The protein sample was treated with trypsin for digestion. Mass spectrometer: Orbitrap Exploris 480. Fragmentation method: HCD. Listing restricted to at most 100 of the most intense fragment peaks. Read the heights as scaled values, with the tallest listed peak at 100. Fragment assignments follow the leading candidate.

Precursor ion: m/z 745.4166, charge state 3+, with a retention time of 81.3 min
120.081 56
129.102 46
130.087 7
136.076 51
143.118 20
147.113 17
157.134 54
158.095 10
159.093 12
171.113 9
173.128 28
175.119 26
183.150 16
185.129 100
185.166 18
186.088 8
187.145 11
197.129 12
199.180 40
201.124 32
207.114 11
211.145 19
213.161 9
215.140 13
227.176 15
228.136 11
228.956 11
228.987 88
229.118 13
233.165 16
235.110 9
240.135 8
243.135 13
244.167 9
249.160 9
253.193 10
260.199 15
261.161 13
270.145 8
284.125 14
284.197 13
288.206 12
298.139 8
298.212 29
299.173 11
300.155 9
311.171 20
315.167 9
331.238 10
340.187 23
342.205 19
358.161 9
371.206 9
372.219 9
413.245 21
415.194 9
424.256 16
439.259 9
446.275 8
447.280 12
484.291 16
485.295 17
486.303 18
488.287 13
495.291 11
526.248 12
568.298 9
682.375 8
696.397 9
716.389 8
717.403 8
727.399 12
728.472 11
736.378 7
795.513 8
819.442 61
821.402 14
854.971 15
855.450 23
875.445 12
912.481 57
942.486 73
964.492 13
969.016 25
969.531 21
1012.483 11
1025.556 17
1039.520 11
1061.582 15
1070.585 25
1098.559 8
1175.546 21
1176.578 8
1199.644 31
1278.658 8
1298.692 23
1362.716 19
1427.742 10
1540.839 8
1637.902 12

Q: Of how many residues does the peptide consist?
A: The peptide is 20 residues long.

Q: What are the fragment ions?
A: 175.119 y1+ | 288.206 y2+ | 488.287 y4+ | 716.389 y6+ | 942.486 y8+ | 1070.585 y9+ | 1199.644 y10+ | 1298.692 y11+ | 1427.742 y12+ | 1540.839 y13+ | 1637.902 y14+ | 819.442 y14++ | 854.971 y15++ | 912.481 y16++ | 969.016 y17++ | 1025.556 y18++ | 185.129 b2+ | 298.212 b3+ | 158.095 y1-NH3+ | 157.134 a2+ | 284.125 int. DAP | 300.155 int. IDA | 340.187 int. PLE | 342.205 int. LID | 358.161 int. EVE | 439.259 int. PLEV | 526.248 int. PELDA | 568.298 int. PLEVE | 696.397 int. PLEVEK

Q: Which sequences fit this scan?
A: IALIDAPLEVEKPELDAEIR [confident, 99%]

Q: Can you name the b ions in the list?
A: b2 and b3.

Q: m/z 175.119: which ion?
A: The m/z 175.119 peak is y1+, meaning the last residue (R), charge 1+.

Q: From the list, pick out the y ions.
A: y1, y2, y4, y6, y8, y9, y10, y11, y12, y13, y14, y15, y16, y17 and y18.